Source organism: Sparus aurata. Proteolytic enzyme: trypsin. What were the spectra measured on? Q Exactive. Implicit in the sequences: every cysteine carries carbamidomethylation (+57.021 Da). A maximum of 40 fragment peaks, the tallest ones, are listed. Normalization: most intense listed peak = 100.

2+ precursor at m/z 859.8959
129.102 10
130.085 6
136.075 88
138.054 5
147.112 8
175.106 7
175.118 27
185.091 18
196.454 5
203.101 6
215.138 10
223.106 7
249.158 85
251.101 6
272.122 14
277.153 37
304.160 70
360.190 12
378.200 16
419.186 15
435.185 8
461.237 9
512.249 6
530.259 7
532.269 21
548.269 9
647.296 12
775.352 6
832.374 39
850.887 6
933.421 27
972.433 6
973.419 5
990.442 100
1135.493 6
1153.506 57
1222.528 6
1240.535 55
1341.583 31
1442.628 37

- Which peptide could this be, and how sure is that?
  YLTTSYGTGQDIDER
How sure: 99%

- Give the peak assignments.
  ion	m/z
imm Y	136.075
internal TT-CO	175.106
y1	175.118
internal TT-H2O	185.091
internal TT	203.101
internal LT	215.138
internal SY-CO	223.106
a2	249.158
internal SY	251.101
b2	277.153
y2	304.160
b3-H2O	360.190
b3	378.200
y3	419.186
b4-H2O	461.237
y4	532.269
b5-H2O	548.269
y5	647.296
y6	775.352
y7	832.374
precursor-H2O(2+)	850.887
y8	933.421
y9-H2O	972.433
y9-NH3	973.419
y9	990.442
y10-H2O	1135.493
y10	1153.506
y11-H2O	1222.528
y11	1240.535
y12	1341.583
y13	1442.628

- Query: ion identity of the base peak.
  m/z 990.442 = y9; the last 9 residues (GTGQDIDER), charge 1+.

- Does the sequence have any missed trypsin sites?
  Missed cleavages: none.

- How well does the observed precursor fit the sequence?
  Error -1.3 ppm vs. calculated m/z 859.8970.